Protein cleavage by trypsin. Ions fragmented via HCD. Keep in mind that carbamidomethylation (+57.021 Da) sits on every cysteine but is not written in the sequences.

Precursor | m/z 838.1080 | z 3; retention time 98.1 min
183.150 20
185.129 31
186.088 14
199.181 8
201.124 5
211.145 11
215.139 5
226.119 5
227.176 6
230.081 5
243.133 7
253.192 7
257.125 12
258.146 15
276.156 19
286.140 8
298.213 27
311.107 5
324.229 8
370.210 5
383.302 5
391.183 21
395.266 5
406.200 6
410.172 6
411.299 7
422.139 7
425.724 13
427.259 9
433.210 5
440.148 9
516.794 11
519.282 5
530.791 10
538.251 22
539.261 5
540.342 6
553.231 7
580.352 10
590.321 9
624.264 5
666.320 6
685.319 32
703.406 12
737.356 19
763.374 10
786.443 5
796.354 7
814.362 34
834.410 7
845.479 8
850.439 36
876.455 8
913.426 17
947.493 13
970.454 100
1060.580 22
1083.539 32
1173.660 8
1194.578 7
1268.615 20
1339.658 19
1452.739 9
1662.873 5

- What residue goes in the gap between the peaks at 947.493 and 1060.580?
  The spacing comes out at 113.087. That corresponds to leucine or isoleucine (L/I), residue mass 113.084.

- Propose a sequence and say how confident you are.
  {"LAIIEYM[+15.9949]PLLAGQLGVEFFDEK": "near certain"}

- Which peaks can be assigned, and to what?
  276.156 y2
391.183 y3
538.251 y4
685.319 y5
814.362 y6
913.426 y7
970.454 y8
1083.539 y9
1268.615 y11
1339.658 y12
1452.739 y13
1662.873 y15
185.129 b2
298.213 b3
411.299 b4
540.342 b5
703.406 b6
850.439 b7
947.493 b8
1060.580 b9
1173.660 b10
258.146 y2-H2O
796.354 y6-H2O
1194.578 y10-NH3
786.443 b7-CH4SO
383.302 a4
183.150 int. PL-CO
186.088 int. GQ
199.181 int. II-CO
211.145 int. PL
215.139 int. IE-CO
227.176 int. II
243.133 int. IE
257.125 int. AGQ
286.140 int. GVE
311.107 int. YM[+15.9949]
324.229 int. PLL
370.210 int. LAGQ
395.266 int. PLLA
406.200 int. IEY
410.172 int. FFD
422.139 int. EYM[+15.9949]-H2O
427.259 int. AIIE
433.210 int. GVEF
440.148 int. EYM[+15.9949]
519.282 int. IIEY
553.231 int. IEYM[+15.9949]

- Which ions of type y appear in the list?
  y2, y3, y4, y5, y6, y7, y8, y9, y11, y12, y13 and y15.

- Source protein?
  Serine/threonine-protein phosphatase 2A 65 kDa regulatory subunit A alpha isoform (PPP2R1A, P30153), residues 421 to 442 (other genes whose proteins hold it: 1).

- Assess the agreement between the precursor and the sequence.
  The calculated m/z comes out at 838.1063, for an error of +2.0 ppm.

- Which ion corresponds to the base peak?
  The peak at m/z 970.454 is y8: the last 8 residues (GVEFFDEK), charge 1+.